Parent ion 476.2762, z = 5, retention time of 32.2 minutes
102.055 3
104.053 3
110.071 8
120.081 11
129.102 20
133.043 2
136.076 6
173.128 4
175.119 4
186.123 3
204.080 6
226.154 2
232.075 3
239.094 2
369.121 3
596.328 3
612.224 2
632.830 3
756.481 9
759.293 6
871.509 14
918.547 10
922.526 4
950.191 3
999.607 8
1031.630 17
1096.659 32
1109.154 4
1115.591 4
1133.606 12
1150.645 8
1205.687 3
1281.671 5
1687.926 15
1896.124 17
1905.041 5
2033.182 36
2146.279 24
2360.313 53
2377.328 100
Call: C[Carbamidomethyl]AIHAKRVTIMPKDIQLARR, near certain
Molecular formula: C102H181N35O26S2; Explained intensity: 63%; Bond coverage: 10 of 19; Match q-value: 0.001; Precursor neutral mass: 2376.345 Da; Order taken from the database: A5-I10, I15-R19
Interpreted peaks: y1+ (175.12); y6+ (756.48); y7+ (871.51); y8+ (999.61); y9+ (1096.66); y16+ (1896.12); y17+ (2033.18); y18+ (2146.28); y19++ (1109.15); b2+ (232.08); b10+ (1150.65); b11+ (1281.67); b10-NH3+ (1133.61); b11-NH3++ (632.83); a1+ (133.04); a2+ (204.08); parent+ (2377.33); internal PK (226.15); imm(M) (104.05); imm(H) (110.07)

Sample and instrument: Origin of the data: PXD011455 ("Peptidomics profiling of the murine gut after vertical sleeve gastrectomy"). Taxonomy: Mus musculus. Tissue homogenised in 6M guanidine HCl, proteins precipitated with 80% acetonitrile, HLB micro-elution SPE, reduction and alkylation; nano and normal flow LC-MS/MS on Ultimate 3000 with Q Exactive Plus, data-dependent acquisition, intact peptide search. The sample: extract: 80% acetonitrile supernatant, HLB solid phase extraction, reduced and alkylated peptides. Digestion enzyme: none used.